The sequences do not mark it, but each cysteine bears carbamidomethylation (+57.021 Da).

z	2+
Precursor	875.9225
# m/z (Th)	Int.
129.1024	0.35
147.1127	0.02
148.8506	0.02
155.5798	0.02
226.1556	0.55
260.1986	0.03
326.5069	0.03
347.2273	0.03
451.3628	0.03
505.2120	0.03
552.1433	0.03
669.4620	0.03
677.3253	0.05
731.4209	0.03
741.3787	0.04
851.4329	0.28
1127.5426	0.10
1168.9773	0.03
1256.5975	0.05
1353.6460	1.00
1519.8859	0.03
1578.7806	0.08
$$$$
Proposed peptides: {"GDPKPEEFPMFESLK": 0.99}
PTMs: none | Precursor error: +1.2 ppm | Matched intensity: 91% | Cleavages seen: 9 of 14 | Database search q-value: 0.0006 | Organism: Trichoplusia ni | Stretches of unproven order: G1-D2, E7-F8, P9-E12
Fragment assignments: 129.1024 (y1-H2O), 147.1127 (y1), 226.1556 (int. PK), 260.1986 (y2), 347.2273 (y3), 505.2120 (int. EFPM), 677.3253 (y11^2+), 741.3787 (y12^2+), 851.4329 (y7), 1127.5426 (y9), 1256.5975 (y10), 1353.6460 (y11), 1578.7806 (y13)

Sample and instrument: The study covers Spodoptera frugiperda and Trichoplusia ni. Sample details: strain: High Five; material: cells; extract: tryptic peptides, high pH reversed-phase prefractionated; method: MaxQuant Andromeda peak list, HCD FTMS. Enzyme used for proteolysis: trypsin. Multiply charged fragments may be listed at their singly charged m/z, since the data were charge-deconvoluted.